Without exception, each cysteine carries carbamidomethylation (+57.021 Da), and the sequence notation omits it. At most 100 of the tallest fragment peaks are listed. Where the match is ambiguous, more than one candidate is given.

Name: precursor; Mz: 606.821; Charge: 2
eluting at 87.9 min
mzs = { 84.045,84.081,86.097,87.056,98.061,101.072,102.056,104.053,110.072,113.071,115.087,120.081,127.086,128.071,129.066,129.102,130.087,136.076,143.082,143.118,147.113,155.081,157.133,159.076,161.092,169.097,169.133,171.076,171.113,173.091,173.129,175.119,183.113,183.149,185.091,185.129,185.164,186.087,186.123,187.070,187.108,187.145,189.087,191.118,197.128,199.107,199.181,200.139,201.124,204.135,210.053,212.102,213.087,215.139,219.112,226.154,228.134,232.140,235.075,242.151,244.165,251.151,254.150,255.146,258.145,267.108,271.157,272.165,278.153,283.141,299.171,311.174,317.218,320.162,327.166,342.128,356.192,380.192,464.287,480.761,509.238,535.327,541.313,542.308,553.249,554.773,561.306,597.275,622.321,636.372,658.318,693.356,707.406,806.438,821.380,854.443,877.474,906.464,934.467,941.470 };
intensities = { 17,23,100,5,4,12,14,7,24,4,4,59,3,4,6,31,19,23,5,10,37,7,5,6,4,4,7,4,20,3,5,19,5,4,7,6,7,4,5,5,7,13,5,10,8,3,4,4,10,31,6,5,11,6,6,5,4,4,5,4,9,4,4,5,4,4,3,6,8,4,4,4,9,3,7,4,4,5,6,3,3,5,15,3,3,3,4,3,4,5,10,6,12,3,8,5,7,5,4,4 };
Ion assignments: y1 147.113, y2 204.135, y3 317.218, y4 464.287, y5 535.327, y6 636.372, y7 707.406, y8 854.443, y9 941.470, b2 171.113, y1-H2O 129.102, y1-NH3 130.087, y2-H2O 186.123, y2-NH3 187.108, y9-CH4SO 877.474, b3-H2O 254.150, a2 143.118, a3 244.165, int(TAF) 320.162, immonium K-NH3 84.081, immonium L/I 86.097, immonium M 104.053, immonium F 120.081
Putative IDs:
* LGTSM(+15.99)ATAFLGK: very strong
Mods: oxidation on M5; Formula: C53H89N13O17S; Calculated monoisotopic mass: 1211.6220 Da; Share of listed intensity explained: 46%; Taxon: Caenorhabditis elegans; Stretches of unproven order: L1-G2

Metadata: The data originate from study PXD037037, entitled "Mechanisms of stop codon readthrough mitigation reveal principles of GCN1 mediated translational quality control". Organisms in this study: Caenorhabditis elegans and Homo sapiens. Enzyme: trypsin. How were the spectra acquired? On Q Exactive HF, using HCD.